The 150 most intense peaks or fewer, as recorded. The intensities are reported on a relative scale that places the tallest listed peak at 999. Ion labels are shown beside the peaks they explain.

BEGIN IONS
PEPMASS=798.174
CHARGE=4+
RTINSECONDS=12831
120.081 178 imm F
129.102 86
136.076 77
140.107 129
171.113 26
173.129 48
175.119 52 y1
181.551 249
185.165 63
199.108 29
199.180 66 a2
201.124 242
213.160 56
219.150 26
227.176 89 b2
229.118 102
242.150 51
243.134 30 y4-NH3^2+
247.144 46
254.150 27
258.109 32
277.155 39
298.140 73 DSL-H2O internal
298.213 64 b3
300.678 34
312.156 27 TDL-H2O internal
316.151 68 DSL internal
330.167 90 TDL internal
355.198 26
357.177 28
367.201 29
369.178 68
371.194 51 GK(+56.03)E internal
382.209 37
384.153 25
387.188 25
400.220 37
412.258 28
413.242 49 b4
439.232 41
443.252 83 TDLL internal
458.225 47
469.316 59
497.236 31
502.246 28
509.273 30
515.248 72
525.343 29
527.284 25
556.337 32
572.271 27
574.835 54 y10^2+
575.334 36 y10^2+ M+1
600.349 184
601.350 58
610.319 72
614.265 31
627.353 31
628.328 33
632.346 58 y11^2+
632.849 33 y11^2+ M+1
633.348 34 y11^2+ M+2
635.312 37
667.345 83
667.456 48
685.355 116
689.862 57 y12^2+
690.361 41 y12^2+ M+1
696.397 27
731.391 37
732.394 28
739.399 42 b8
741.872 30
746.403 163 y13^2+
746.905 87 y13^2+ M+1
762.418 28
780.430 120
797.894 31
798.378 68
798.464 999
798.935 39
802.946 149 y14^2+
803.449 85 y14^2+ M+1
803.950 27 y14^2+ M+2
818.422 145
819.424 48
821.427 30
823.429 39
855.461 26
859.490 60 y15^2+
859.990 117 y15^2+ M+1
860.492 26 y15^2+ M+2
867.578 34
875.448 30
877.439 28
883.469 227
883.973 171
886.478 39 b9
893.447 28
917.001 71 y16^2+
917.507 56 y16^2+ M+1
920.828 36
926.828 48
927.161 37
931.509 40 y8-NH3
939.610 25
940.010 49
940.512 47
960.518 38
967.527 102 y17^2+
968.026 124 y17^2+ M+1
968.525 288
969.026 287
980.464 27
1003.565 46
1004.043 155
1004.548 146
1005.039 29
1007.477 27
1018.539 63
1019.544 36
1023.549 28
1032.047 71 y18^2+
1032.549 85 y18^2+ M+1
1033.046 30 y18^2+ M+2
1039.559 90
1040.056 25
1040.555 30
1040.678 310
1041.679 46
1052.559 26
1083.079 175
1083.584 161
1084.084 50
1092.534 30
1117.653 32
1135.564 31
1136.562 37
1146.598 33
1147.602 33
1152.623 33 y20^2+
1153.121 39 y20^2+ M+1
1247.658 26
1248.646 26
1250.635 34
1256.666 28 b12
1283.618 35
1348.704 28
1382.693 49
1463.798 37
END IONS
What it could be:
#1 LLADPTGAFGK(+56.03)ETDLLLDDSLVSIFGNRR: 85%
Modifications: propionylation on K11
Molecular formula: C142H229N37O46
Calculated monoisotopic mass: 3188.6717 Da
Intensity explained: 26%
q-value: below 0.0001
Protein: Peroxiredoxin-5, mitochondrial (PRDX5, P30044)
Taxon: Homo sapiens
Measured neutral mass: 3188.667 Da
Residues whose order the peaks leave open: P5-A8, G10-K11, S20-R28

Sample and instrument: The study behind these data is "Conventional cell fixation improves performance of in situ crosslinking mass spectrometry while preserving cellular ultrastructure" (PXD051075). Species in the dataset: Escherichia coli and Homo sapiens. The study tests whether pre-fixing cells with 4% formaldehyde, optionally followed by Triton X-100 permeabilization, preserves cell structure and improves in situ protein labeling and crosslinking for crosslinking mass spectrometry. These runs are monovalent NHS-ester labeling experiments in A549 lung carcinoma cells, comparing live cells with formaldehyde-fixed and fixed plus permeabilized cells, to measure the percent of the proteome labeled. Recorded for this sample: strain: A549; material: cells; treatment: no fixation; dose: 1 mM labeling reagent; time: 30 min labeling; medium: Ham's F-12K with 10% FBS. Proteins were subjected to digestion with trypsin. Mass spectrometer Orbitrap Eclipse, fragmentation HCD.